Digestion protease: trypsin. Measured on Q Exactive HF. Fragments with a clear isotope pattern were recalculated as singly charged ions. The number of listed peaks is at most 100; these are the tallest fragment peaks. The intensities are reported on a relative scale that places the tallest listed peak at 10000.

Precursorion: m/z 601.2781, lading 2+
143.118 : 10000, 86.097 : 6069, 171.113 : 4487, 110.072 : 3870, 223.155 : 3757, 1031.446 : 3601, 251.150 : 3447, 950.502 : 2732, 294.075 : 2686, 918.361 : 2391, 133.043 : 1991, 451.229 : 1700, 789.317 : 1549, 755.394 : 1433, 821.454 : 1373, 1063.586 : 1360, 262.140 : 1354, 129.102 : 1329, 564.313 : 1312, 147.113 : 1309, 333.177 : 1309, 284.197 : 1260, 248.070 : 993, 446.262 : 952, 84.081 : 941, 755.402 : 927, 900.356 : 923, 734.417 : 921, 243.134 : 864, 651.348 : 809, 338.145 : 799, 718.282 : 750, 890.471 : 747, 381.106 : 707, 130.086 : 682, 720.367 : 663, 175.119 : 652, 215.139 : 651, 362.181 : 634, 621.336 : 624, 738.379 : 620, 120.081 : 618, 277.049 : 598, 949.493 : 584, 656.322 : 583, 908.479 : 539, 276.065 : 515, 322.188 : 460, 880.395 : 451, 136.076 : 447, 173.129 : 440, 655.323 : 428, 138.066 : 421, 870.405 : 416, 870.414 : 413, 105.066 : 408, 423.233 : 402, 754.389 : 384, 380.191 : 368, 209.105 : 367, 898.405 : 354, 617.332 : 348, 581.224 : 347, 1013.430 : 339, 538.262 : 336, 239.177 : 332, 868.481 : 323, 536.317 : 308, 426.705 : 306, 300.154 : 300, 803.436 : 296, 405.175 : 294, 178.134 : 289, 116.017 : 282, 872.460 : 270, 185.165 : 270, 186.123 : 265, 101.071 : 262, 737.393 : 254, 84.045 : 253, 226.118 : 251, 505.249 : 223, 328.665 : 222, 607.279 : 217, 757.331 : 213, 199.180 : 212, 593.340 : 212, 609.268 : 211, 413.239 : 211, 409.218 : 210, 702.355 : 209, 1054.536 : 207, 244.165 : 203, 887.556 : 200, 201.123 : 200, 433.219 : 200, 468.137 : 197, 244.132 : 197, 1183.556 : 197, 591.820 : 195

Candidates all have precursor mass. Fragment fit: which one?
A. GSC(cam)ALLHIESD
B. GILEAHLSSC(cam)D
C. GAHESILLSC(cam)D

B.

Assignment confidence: firm
Annotated peaks: y2 = 294.08, y3 = 381.11, y4 = 468.14, y5 = 581.22, y6 = 718.28, y7 = 789.32, y8 = 918.36, y9 = 1031.45, b2 = 171.11, b3 = 284.20, b4 = 413.24, b6 = 621.34, b7 = 734.42, b8 = 821.45, b9 = 908.48, y2-H2O = 276.07, y8-H2O = 900.36, y9-H2O = 1013.43, b8-H2O = 803.44, b9-H2O = 890.47, a2 = 143.12, a6 = 593.34, int. LS-CO = 173.13, int. LS = 201.12, int. AH = 209.11, int. LE-CO = 215.14, int. HL-CO = 223.16, int. LE = 243.13, int. SC(cam) = 248.07, int. HL = 251.15, int. AHL = 322.19, int. EAH = 338.15, int. AHLS = 409.22, int. LEAH = 451.23, E-H2O immonium = 84.05, L/I immonium = 86.10, H immonium = 110.07, C(cam) immonium = 133.04